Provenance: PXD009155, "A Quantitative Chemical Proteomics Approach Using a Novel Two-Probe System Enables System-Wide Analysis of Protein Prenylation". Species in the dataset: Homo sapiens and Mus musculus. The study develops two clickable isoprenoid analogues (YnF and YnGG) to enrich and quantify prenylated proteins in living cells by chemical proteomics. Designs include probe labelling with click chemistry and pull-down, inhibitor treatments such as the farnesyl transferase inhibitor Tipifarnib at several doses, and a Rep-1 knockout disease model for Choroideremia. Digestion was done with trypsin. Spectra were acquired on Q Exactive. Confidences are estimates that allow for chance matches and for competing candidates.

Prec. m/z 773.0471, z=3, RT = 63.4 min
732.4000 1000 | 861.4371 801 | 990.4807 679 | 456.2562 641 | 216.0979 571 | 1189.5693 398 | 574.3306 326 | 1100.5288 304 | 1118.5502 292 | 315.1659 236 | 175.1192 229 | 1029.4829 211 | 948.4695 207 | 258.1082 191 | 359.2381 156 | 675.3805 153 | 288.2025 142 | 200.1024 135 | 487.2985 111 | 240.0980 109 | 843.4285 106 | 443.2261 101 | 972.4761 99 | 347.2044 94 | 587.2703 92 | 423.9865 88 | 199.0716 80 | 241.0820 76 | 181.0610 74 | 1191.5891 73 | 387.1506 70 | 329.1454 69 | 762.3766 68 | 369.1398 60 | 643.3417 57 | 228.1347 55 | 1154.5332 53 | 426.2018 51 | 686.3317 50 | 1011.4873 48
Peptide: SQVQSLEQEVAQEEGTSQALR
Match confidence: 99%
Lower-ranked matches: none in contention
Modifications: none
Chemical formula: C94H157N29O39
Calculated monoisotopic mass: 2316.1193 Da
Mass error: +0.1 ppm
Intensity explained: 81%
Backbone bonds with an ion: 16 of 20
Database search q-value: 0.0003
From protein: Centrosomal protein of 85 kDa (CEP85, Q6P2H3)
Precursor neutral mass: 2316.119 Da
Order not shown by the fragments: S1-Q2, S5-L6, E7-E9
Peaks accounted for:
| m/z | ion |
|---|---|
| 175.1192 | y1 |
| 199.0716 | b2-NH3 |
| 200.1024 | int AQ |
| 216.0979 | b2 |
| 228.1347 | int QV |
| 240.0980 | int EQ-H2O |
| 258.1082 | int EQ |
| 288.2025 | y2 |
| 315.1659 | b3 |
| 329.1454 | int AQE |
| 359.2381 | y3 |
| 369.1398 | int EQE-H2O |
| 387.1506 | int EQE |
| 426.2018 | b4-NH3 |
| 443.2261 | b4 |
| 487.2985 | y4 |
| 574.3306 | y5 |
| 643.3417 | b6 |
| 675.3805 | y6 |
| 732.4000 | y7 |
| 843.4285 | y8-H2O |
| 861.4371 | y8 |
| 972.4761 | y9-H2O |
| 990.4807 | y9 |
| 1029.4829 | b9 |
| 1100.5288 | y10-H2O |
| 1118.5502 | y10 |
| 1189.5693 | y11 |